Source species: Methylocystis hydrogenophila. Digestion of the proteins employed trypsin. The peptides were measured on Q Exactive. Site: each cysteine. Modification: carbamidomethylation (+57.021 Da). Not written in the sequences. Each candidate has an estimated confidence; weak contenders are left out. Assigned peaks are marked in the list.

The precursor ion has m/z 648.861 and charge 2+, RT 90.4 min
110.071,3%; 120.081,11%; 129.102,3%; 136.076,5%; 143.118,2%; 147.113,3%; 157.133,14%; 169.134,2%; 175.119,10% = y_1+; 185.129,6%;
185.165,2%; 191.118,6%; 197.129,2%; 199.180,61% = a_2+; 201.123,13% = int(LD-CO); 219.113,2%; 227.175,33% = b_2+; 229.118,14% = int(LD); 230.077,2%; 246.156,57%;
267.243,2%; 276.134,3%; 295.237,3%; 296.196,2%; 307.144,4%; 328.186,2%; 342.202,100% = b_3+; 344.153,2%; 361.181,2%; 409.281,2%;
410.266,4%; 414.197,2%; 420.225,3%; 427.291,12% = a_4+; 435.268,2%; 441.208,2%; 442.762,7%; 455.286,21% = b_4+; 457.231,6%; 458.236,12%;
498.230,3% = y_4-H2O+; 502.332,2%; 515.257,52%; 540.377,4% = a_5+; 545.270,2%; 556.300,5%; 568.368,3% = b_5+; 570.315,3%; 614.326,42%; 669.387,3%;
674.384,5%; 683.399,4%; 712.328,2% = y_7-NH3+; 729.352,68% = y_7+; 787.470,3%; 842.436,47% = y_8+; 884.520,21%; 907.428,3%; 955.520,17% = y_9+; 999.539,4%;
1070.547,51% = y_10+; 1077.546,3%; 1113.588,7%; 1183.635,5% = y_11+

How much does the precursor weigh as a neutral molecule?
1295.707 Da [(m/z − 1.00728) × 2].

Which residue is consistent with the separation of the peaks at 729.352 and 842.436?
Peak-to-peak difference 113.084; matches leucine or isoleucine (L/I), residue mass 113.084.

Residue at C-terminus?
Arginine (R)

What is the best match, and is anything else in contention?
1) LLDLLGVGPDER	99%
Likely also present: AINDPLGDLLTR [z=2] - 185.129 b_2+ | 414.197 b_4+ | 502.332 y_4+ | 674.384 y_6+ | 787.470 y_7+ | 884.520 y_8+ | 1113.588 y_10+